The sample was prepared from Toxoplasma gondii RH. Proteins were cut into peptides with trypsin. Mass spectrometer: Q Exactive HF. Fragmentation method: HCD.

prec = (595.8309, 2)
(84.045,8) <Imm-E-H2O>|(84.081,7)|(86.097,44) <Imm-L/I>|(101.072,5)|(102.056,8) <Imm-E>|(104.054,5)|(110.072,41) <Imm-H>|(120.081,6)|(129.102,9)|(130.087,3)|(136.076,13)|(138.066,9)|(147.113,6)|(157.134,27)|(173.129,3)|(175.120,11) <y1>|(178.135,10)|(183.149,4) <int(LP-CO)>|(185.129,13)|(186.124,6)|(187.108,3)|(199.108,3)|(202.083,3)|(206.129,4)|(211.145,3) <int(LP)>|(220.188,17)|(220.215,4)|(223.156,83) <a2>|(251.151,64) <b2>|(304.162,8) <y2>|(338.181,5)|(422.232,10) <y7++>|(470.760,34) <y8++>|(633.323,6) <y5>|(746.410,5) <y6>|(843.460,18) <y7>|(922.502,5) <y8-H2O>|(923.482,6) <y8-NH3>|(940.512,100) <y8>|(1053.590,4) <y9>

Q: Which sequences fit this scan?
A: HLPPLSIEER
Assignment confidence: 99%

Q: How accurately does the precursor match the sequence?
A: The deviation from the calculated m/z of 595.8300 is +1.4 ppm.

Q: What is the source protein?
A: Lysophospholipase, putative (BN1205_033790, B9QG70), residues 101 to 110.